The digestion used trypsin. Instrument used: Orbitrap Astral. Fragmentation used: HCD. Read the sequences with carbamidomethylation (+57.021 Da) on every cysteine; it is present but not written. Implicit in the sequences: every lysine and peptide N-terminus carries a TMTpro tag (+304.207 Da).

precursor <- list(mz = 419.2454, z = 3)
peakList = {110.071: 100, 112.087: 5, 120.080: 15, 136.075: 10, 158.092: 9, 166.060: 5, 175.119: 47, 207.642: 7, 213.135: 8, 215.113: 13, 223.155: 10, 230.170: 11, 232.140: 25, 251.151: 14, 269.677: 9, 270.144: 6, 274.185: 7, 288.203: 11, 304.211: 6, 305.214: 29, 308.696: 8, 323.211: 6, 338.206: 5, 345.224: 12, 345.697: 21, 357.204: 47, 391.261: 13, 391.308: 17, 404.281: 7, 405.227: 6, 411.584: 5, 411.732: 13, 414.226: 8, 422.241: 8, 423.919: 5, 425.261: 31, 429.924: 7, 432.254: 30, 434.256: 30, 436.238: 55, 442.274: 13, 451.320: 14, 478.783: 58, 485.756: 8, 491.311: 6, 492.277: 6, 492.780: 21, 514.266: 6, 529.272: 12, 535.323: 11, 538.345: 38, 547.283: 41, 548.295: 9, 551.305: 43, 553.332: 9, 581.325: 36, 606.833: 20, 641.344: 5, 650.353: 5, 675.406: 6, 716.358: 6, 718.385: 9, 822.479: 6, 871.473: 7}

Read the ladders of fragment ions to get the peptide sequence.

For the precursor at m/z 419.2454 in charge state 3+, the neutral mass is 1254.714 Da.

The y series is read from the C-terminus and starts from water plus a proton (19.018):
y1 175.119: +156.101 = R
y2 288.203: +113.084 = L/I
y3 425.261: +137.058 = H
y4 538.345: +113.084 = L/I
y5 675.406: +137.061 = H
y6 822.479: +147.073 = F
Difference between MH+ and the last y ion: 433.24 = E with the terminal +304.21

Take a proton (1.007) as the start and read the b series from the N-terminus:
b1 434.256: +433.249 = E with the terminal +304.21
b2 581.325: +147.069 = F
b3 718.385: +137.060 = H

Matched peptide: EFHLHLR. Calculated mass: 1254.716 Da. The mass differences alone cannot distinguish L from I.

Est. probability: 99%
Annotated peaks: {"110.071": "immonium H", "175.119": "y1", "538.345": "y4", "581.325": "b2", "425.261": "y3", "434.256": "b1", "305.214": "tag ion", "120.080": "immonium F", "288.203": "y2", "269.677": "y4(2+)", "158.092": "y1-17", "553.332": "a2", "718.385": "b3", "213.135": "y3(2+)", "822.479": "y6", "675.406": "y5", "112.087": "immonium R-17", "338.206": "y5(2+)"}